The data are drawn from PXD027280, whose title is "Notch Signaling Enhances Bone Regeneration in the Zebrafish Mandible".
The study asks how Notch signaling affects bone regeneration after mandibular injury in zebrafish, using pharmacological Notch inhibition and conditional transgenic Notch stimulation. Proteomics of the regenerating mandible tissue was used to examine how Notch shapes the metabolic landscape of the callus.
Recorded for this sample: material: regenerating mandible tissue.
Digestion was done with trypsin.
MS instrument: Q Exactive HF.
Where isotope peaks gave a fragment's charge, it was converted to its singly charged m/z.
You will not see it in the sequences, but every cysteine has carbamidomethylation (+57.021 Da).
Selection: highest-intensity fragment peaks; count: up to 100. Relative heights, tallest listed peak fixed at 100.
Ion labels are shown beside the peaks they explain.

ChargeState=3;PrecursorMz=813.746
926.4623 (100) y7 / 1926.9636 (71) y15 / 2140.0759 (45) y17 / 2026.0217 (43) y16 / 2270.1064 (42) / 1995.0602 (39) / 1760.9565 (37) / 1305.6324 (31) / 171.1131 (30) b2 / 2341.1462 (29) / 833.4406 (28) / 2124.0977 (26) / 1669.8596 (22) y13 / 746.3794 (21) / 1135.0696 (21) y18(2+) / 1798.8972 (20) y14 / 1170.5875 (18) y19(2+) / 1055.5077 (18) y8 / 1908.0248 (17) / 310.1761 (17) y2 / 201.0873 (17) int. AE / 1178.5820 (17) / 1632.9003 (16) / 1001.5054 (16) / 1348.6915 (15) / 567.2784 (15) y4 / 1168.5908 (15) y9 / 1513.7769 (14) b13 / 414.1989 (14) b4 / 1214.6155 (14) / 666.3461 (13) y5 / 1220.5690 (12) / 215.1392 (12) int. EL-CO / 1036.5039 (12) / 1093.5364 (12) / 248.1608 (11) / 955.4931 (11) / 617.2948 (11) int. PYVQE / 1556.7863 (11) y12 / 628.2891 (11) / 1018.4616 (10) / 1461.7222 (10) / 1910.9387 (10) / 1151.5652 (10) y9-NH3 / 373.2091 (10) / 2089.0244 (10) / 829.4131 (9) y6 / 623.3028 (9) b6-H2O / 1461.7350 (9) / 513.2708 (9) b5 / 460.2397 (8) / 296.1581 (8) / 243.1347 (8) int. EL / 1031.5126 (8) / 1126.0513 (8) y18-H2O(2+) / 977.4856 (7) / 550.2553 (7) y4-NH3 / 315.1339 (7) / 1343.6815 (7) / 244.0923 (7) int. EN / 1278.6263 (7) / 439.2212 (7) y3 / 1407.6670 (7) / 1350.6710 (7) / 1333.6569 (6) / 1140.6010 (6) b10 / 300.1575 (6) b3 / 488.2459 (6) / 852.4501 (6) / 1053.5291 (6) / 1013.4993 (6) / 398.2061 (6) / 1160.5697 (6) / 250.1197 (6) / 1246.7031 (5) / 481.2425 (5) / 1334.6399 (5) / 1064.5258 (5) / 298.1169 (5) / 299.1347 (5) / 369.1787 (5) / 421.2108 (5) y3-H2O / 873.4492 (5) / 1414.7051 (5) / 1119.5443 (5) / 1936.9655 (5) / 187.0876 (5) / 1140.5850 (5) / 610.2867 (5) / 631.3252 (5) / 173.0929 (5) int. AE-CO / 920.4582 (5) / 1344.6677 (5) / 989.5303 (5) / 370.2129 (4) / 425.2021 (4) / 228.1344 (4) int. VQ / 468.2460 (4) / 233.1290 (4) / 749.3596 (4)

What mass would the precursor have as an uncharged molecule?
Applying (m/z − 1.00728) × 3 yields 2438.216 Da.

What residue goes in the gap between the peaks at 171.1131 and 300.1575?
That is a gap of 129.0444, so it matches glutamate (E) (residue mass 129.0426).

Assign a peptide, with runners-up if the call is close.
VAENVQELRTMLEPYVQEYK - very high

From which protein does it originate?
Apolipoprotein A-Ib (apoa1b, A0A0R4IKF0), residues 190 to 209.

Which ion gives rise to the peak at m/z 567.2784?
The peak at m/z 567.2784 comes from y4, that is, the last 4 residues (QEYK), charge 1+.

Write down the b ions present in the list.
b2, b3, b4, b5, b10 and b13.

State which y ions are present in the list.
y2, y3, y4, y5, y6, y7, y8, y9, y12, y13, y14, y15, y16, y17, y18 and y19.